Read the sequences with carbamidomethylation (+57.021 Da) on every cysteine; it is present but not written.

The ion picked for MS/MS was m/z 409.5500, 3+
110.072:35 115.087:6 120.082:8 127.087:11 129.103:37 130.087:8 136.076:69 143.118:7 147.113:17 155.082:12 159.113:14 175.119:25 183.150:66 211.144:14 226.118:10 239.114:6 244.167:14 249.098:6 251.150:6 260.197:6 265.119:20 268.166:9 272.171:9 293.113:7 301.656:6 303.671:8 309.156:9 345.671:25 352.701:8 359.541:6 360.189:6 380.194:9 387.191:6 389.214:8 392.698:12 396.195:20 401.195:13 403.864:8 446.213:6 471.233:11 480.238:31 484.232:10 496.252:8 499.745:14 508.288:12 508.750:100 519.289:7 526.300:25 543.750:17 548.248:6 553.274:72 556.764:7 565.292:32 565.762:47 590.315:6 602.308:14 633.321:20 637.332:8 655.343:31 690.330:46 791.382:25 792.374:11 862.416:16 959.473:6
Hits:
- PLGPATHGGTYR, probability 90%
PTMs: none
Elemental formula: C54H83N17O16
Mass error: +6.3 ppm
Precursor neutral mass: 1225.628 Da
Identified fragments:
- imm H, 110.072
- int. GP-CO, 127.087
- imm Y, 136.076
- int. GP, 155.082
- y1, 175.119
- a2, 183.150
- b2, 211.144
- int. GPA, 226.118
- int. TH, 239.114
- int. TY, 265.119
- b3, 268.166
- y6 2+, 345.671
- y7-H2O 2+, 387.191
- y7 2+, 396.195
- y9-H2O 2+, 471.233
- y9 2+, 480.238
- y4, 496.252
- y10-H2O 2+, 499.745
- y10 2+, 508.750
- b6-H2O, 519.289
- y5, 553.274
- y11 2+, 565.292
- y6, 690.330
- y7, 791.382
- y8, 862.416
- y9, 959.473

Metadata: Taxon: Homo sapiens. Peptides were fragmented with HCD.